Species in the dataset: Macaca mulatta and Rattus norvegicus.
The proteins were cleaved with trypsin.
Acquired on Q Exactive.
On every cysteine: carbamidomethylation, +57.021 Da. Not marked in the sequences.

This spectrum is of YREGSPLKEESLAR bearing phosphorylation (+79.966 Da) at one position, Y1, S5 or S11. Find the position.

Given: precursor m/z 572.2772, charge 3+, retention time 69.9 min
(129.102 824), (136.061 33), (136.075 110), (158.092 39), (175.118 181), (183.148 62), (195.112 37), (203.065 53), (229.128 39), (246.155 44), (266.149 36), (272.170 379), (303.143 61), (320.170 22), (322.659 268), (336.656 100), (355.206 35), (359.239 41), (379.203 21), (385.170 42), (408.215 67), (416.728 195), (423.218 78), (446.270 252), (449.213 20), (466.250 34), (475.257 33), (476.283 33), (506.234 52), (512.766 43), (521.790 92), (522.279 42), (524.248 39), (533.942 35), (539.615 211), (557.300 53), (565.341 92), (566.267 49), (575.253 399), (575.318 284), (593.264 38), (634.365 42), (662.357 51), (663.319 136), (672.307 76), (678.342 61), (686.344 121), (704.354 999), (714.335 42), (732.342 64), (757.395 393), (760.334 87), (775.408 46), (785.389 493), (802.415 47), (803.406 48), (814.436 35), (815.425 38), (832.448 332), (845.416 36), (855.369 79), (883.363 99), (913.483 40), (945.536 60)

Result: site S5, YREGS(+79.97)PLKEESLAR. b2 at 320.170 and b3 at 449.213 can be explained by S5 but not by Y1. ion(s): y5 at 575.318, y6 at 704.354 and y7 at 832.448 | fits: S5 | does not fit: S11.

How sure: secure
Ions assigned: 175.118: y1, 246.155: y2, 359.239: y3, 446.270: y4, 575.318: y5, 704.354: y6, 832.448: y7, 416.728: y7++, 945.536: y8, 521.790: y9++, 320.170: b2, 449.213: b3, 506.234: b4, 883.363: b7, 158.092: y1-NH3, 229.128: y2-NH3, 557.300: y5-H2O, 686.344: y6-H2O, 814.436: y7-H2O, 815.425: y7-NH3, 408.215: y7-NH3++, 303.143: b2-NH3, 575.253: b5-H3PO4, 672.307: b6-H3PO4, 336.656: b6-H3PO4++, 785.389: b7-H3PO4, 913.483: b8-H3PO4, 855.369: a7, 539.615: p-H3PO4+++, 566.267: p-H2O+++, 136.075: Imm-Y